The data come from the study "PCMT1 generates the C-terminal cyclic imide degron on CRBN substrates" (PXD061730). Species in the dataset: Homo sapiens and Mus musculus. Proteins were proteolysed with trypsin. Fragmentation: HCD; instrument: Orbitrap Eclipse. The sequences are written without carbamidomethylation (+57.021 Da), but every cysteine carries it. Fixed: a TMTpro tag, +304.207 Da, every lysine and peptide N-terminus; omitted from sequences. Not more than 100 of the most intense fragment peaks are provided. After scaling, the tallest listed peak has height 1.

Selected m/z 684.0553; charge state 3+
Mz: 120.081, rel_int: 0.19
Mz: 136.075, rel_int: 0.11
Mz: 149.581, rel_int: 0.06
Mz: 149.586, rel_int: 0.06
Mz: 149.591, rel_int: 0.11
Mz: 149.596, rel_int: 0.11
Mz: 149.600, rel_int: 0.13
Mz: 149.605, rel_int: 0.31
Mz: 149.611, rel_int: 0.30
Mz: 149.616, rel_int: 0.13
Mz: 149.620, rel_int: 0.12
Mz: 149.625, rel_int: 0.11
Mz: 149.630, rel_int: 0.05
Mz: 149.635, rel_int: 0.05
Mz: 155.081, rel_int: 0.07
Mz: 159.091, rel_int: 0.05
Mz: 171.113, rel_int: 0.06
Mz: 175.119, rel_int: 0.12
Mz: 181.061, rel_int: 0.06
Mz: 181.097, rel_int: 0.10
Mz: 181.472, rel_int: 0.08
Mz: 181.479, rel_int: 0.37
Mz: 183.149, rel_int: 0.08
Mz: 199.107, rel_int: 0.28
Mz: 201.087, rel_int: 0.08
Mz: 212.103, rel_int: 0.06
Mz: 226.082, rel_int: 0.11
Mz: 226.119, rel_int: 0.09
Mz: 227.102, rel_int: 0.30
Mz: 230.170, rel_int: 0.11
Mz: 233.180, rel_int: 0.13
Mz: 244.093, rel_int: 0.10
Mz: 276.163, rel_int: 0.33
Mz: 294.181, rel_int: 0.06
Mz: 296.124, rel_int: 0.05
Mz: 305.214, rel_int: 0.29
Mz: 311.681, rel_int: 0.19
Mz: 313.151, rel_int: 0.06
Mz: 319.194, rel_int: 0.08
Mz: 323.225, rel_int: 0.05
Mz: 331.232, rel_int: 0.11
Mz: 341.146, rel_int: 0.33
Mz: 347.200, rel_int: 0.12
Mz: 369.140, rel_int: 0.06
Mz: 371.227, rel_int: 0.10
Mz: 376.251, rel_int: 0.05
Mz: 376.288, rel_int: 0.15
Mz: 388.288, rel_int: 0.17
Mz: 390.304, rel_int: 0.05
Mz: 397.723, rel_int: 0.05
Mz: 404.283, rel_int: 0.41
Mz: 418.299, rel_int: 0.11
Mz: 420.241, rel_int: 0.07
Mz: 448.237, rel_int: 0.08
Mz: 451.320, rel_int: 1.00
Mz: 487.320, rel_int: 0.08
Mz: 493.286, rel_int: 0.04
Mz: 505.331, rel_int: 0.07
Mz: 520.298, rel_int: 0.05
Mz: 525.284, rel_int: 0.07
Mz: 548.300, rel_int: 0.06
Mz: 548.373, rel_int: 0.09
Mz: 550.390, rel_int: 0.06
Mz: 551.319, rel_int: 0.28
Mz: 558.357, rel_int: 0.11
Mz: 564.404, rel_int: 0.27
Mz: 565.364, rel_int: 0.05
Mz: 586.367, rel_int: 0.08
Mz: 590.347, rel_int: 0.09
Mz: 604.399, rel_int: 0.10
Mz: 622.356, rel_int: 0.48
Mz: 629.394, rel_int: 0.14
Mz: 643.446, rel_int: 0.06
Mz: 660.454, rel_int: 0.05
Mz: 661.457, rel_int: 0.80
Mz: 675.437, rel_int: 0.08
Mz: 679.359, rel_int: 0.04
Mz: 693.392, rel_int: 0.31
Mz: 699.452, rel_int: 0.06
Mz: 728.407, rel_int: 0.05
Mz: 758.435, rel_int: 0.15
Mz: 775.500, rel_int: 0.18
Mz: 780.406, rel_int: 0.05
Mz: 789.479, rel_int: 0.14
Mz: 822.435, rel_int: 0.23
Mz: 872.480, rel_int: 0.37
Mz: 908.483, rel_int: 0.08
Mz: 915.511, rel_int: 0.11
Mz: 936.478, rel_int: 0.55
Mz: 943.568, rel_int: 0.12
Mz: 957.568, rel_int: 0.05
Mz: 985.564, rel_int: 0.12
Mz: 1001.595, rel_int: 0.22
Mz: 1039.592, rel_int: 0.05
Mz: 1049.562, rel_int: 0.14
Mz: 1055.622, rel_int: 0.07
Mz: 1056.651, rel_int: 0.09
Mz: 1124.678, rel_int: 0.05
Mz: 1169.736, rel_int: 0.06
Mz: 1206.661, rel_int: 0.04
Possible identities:
  VM(ox)AAENIPENPLK | confident
Matched intensity: 47%
Precursor neutral mass: 2049.144 Da
Residues whose order the peaks leave open: P8-E9
Peak annotations: 451.320 -> y1, 661.457 -> y3, 936.478 -> b6, 622.356 -> b3, 404.283 -> b1, 872.480 -> b6-CH4SO, 341.146 -> internal-PEN, 693.392 -> b4, 305.214 -> tag ion, 551.319 -> b2, 564.404 -> y2, 822.435 -> b5, 1001.595 -> y6, 775.500 -> y4, 376.288 -> a1, 758.435 -> b5-CH4SO, 629.394 -> b4-CH4SO, 1049.562 -> b7, 985.564 -> b7-CH4SO, 331.232 -> y3²⁺, 558.357 -> b3-CH4SO, 487.320 -> b2-CH4SO, 908.483 -> a6, 643.446 -> y3-H2O